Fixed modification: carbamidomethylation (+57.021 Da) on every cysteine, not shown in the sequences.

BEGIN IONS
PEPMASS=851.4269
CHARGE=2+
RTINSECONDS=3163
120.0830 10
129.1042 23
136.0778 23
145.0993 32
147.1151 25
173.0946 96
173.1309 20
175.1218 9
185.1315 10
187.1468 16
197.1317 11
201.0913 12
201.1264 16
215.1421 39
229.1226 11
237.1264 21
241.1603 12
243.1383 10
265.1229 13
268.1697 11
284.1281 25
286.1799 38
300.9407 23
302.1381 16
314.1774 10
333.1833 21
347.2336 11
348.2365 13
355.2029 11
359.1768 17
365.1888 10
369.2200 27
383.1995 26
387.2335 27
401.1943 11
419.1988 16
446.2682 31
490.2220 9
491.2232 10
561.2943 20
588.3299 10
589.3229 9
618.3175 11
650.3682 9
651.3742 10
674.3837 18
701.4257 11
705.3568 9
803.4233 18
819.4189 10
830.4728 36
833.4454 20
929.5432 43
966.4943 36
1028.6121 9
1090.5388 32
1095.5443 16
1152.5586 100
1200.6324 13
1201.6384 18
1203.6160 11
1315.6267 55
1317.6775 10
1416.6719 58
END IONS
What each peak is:
147.1151: y1 +K
333.1833: y3 +GE
446.2682: y4 +L
561.2943: y5 +D
674.3837: y6 +L
803.4233: y7 +E
966.4943: y8 +Y
1095.5443: y9 +E
1152.5586: y10 +G
1315.6267: y11 +Y
1416.6719: y12 +T
173.0946: b2 +TA
286.1799: b3 +I
387.2335: b4 +T
129.1042: y1-H2O
268.1697: b3-H2O
369.2200: b4-H2O
145.0993: a2
185.1315: internal AI
187.1468: internal IT-CO
197.1317: internal IT-H2O
201.1264: internal LD-CO
215.1421: internal IT
229.1226: internal LD
237.1264: internal TY-CO
243.1383: internal EL
265.1229: internal TY
136.0778: imm(Y)
Best hit: TAITYGEYELDLGEK
P(correct): 99%
Modifications: none
Elemental formula: C76H116N16O28
Precursor error: +14.5 ppm
Explained intensity: 60%
Cleavages seen: 12 of 14
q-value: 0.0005
Protein's organism: Brochothrix thermosphacta

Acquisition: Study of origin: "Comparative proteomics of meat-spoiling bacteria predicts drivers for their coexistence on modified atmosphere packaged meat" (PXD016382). Conditions of this sample: material: bacterial cells; medium: meat simulation medium; time: exponential growth phase. The protease here was trypsin. Acquired on Q Exactive HF-X with HCD.